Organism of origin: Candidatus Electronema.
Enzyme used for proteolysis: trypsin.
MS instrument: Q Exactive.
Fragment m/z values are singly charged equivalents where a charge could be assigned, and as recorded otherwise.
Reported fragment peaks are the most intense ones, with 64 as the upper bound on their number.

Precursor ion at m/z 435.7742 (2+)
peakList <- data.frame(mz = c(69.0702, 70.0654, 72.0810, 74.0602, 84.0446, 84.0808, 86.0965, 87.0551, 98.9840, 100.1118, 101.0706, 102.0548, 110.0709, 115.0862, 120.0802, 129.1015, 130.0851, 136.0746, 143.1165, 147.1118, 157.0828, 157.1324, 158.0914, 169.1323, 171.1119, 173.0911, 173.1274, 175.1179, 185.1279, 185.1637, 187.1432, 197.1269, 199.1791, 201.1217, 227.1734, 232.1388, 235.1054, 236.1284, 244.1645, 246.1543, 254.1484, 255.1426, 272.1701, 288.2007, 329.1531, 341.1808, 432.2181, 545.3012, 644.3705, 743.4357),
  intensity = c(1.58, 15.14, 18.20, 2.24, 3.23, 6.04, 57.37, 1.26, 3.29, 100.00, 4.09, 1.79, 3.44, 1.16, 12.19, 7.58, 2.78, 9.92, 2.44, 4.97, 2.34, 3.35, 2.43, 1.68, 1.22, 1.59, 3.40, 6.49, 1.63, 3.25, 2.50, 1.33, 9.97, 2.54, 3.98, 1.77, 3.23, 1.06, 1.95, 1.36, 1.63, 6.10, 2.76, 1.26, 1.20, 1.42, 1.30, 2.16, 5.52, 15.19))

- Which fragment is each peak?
  175.1179 -> y1 +R, 232.1388 -> y2 +G, 432.2181 -> y4 +AE, 545.3012 -> y5 +L, 644.3705 -> y6 +V, 227.1734 -> b2 +II, 158.0914 -> y1-NH3, 199.1791 -> a2, 72.0810 -> V immonium, 84.0446 -> E-H2O immonium, 86.0965 -> L/I immonium, 102.0548 -> E immonium

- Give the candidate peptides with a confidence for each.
  IIVLAEGR
Reliability: 95%

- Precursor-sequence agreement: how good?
  Referenced to the computed m/z of 435.7740, the error is +0.5 ppm.